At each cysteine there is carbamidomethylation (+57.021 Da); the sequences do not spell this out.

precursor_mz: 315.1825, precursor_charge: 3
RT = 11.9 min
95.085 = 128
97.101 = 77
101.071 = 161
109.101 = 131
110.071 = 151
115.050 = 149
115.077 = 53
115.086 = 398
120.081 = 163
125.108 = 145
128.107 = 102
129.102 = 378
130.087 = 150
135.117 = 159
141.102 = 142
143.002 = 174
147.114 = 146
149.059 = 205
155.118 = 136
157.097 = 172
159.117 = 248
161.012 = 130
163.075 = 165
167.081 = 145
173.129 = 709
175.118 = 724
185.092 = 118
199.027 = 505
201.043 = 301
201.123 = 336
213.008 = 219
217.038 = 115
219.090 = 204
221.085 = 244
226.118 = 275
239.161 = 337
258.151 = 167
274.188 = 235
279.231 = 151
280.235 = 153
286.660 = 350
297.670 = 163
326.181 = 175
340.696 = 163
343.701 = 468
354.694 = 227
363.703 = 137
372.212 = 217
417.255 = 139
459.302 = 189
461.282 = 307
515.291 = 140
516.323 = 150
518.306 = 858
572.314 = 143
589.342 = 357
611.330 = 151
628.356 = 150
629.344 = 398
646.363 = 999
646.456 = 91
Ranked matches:
1. LSPQTK[GG]R - 98%
Modified residues: a diglycine remnant of ubiquitin on K6; Theoretical neutral mass: 942.5247 Da; Precursor mass error: +1.0 ppm; Share of listed intensity explained: 33%; Protein: Myomesin-1 (Myom1, Q62234); Observed mass: 942.526 Da
Matched peaks: y4 = 646.363, y3 = 518.306, y1 = 175.118, a2 = 173.129, y4-NH3 = 629.344, b2 = 201.123, y5++ = 372.212, imm. Q = 101.071, y4-H2O = 628.356, y2 = 417.255, y5-NH3++ = 363.703

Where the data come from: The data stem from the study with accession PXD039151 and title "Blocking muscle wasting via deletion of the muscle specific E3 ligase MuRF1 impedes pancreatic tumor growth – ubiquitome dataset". The sample is from Mus musculus. Sample details: material: tibialis anterior muscle (pooled); extract: diGly (K-ε-GG) ubiquitin remnant peptide enrichment. The proteins had been digested by trypsin. Instrument = Orbitrap Fusion Lumos; fragmentation = HCD.